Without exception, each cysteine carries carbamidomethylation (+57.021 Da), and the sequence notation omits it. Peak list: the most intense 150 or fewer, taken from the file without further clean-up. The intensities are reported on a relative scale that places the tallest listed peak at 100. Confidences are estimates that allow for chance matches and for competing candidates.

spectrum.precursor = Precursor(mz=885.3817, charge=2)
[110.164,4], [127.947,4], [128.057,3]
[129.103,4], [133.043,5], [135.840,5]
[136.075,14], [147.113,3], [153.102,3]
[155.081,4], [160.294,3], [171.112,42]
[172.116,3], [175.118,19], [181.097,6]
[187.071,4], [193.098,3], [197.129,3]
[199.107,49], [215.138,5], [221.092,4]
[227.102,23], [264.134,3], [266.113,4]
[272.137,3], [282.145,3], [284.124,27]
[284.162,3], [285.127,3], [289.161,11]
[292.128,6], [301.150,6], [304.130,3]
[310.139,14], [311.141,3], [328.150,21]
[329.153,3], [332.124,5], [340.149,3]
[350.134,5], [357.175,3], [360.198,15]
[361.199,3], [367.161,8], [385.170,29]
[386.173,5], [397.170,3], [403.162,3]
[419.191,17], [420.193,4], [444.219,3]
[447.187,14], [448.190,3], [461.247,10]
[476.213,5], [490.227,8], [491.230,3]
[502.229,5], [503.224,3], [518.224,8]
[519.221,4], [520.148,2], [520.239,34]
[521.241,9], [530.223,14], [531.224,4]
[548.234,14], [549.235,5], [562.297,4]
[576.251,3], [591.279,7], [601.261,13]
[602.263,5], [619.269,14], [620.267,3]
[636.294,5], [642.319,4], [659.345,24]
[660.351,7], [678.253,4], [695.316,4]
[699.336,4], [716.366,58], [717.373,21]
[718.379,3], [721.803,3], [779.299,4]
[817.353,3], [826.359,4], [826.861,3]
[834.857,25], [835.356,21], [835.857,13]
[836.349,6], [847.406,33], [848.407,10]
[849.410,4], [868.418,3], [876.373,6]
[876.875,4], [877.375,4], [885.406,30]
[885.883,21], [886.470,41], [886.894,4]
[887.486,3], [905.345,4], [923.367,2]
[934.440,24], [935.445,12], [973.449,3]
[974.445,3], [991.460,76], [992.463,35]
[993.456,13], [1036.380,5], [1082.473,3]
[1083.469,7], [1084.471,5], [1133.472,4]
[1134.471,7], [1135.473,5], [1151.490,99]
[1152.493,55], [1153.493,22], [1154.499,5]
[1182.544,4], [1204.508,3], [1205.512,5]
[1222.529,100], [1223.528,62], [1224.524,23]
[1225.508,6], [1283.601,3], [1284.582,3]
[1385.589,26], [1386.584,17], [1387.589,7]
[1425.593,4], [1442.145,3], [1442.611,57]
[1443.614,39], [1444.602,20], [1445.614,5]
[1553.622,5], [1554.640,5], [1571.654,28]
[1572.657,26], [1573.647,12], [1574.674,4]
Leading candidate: TPEGYACGSMGPTTANR
Conf.: near certain, 99%
Modified residues: only the fixed ones
Calculated monoisotopic mass: 1768.7509 Da
Precursor error: -1.1 ppm
Bonds covered: 16 of 16
Observed mass: 1768.749 Da
Interpreted peaks: 175.118 is y1, 289.161 is y2, 360.198 is y3, 461.247 is y4, 562.297 is y5, 659.345 is y6, 716.366 is y7, 847.406 is y8, 934.440 is y9, 991.460 is y10, 1151.490 is y11, 576.251 is y11 2+, 1222.529 is y12, 1385.589 is y13, 1442.611 is y14, 721.803 is y14 2+, 1571.654 is y15, 834.857 is y16 2+, 199.107 is b2, 328.150 is b3, 385.170 is b4, 548.234 is b5, 619.269 is b6, 779.299 is b7, 272.137 is y2-NH3, 444.219 is y4-NH3, 642.319 is y6-NH3, 699.336 is y7-NH3, 973.449 is y10-H2O, 1133.472 is y11-H2O, 1134.471 is y11-NH3, 1204.508 is y12-H2O, 1425.593 is y14-NH3, 181.097 is b2-H2O, 310.139 is b3-H2O, 367.161 is b4-H2O, 530.223 is b5-H2O, 601.261 is b6-H2O, 905.345 is b9-H2O, 1036.380 is b10-H2O, 171.112 is a2, 357.175 is a4, 520.239 is a5, 591.279 is a6, 876.373 is p-H2O 2+, 155.081 is internal GP, 187.071 is internal EG, 193.098 is internal GY-CO, 221.092 is internal GY, 227.102 is internal PE, 266.113 is internal PEG-H2O, 284.124 is internal PEG, 292.128 is internal GYA, 332.124 is internal EGY-H2O, 350.134 is internal EGY, 447.187 is internal PEGY, 518.224 is internal PEGYA, 678.253 is internal PEGYAC, 133.043 is Imm-C(cam), 136.075 is Imm-Y, 172.116 is a2 isotope, 285.127 is internal PEG isotope, 311.141 is b3-H2O isotope, 329.153 is b3 isotope, 361.199 is y3 isotope, 386.173 is b4 isotope, 448.190 is internal PEGY isotope, 521.241 is a5 isotope, 531.224 is b5-H2O isotope, 549.235 is b5 isotope, 602.263 is b6-H2O isotope, 620.267 is b6 isotope, 660.351 is y6 isotope, 717.373 is y7 isotope, 718.379 is y7 2nd isotope, 835.356 is y16 2+ isotope, 835.857 is y16 2+ 2nd isotope, 848.407 is y8 isotope, 849.410 is y8 2nd isotope, 876.875 is p-H2O 2+ isotope, 877.375 is p-H2O 2+ 2nd isotope, 935.445 is y9 isotope, 974.445 is y10-H2O isotope, 992.463 is y10 isotope, 1135.473 is y11-NH3 isotope, 1152.493 is y11 isotope, 1153.493 is y11 2nd isotope, 1154.499 is y11 3rd isotope, 1223.528 is y12 isotope, 1224.524 is y12 2nd isotope, 1386.584 is y13 isotope, 1387.589 is y13 2nd isotope, 1443.614 is y14 isotope, 1572.657 is y15 isotope, 1573.647 is y15 2nd isotope

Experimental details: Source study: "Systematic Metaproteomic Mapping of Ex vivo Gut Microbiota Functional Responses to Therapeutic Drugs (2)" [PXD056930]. Conditions of this sample: organism: human gut metagenome; material: feces (ex vivo cultured gut microbiota). Proteolysis: trypsin. Fragmentation: HCD; instrument: Orbitrap Exploris 480.